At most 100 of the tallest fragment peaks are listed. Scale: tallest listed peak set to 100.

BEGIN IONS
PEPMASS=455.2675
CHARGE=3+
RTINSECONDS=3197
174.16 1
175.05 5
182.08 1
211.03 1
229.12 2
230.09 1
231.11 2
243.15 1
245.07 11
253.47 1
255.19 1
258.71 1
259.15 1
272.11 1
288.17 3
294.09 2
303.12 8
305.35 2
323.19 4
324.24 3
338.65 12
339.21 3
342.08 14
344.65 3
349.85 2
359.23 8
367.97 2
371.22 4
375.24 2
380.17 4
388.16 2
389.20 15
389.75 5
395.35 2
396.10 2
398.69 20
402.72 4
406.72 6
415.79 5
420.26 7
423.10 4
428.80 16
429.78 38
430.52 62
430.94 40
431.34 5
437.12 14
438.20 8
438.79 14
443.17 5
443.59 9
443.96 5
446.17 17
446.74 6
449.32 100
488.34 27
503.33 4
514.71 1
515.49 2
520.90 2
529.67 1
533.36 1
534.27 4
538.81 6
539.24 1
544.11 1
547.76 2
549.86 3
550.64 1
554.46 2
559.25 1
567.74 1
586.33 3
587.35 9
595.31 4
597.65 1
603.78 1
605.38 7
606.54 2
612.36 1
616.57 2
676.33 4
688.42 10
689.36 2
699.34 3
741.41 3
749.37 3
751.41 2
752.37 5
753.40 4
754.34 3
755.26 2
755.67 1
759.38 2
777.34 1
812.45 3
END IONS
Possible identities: {"(+304.21)-TQAATVEALR": "99%"}
Modifications: a TMTpro tag on the N-terminus
Molecular formula: C52[13C]7H103N15[15N]2O19
Intensity explained: 39%
Bond coverage: 8 of 9
From protein: FAD dependent oxidoreductase (KY5_3707, A0A291QB92)
Species: Streptomyces formicae
Order not shown by the fragments: T1-Q2
Fragment annotation:
* 175.05 = y(1)
* 288.17 = y(2)
* 359.23 = y(3)
* 389.20 = b(5)^2+
* 415.79 = y(8)^2+
* 429.78 = b(6)-H2O^2+
* 438.79 = b(6)^2+
* 449.32 = prec-H2O^3+
* 488.34 = y(4)
* 503.33 = b(7)^2+
* 534.27 = b(2)
* 587.35 = y(5)
* 605.38 = b(3)
* 606.54 = b(3) isotope
* 676.33 = b(4)
* 688.42 = y(6)
* 689.36 = y(6) isotope

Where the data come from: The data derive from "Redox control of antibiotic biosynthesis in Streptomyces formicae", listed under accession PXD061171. Taxonomy: Streptomyces formicae. Conditions of this sample: material: whole-cell biomass; medium: SFM agar; time: 5 days growth. The protein sample was treated with trypsin for digestion. Instrument = Orbitrap Eclipse; fragmentation = CID. The fragment scans are low resolution (about ±0.5 m/z).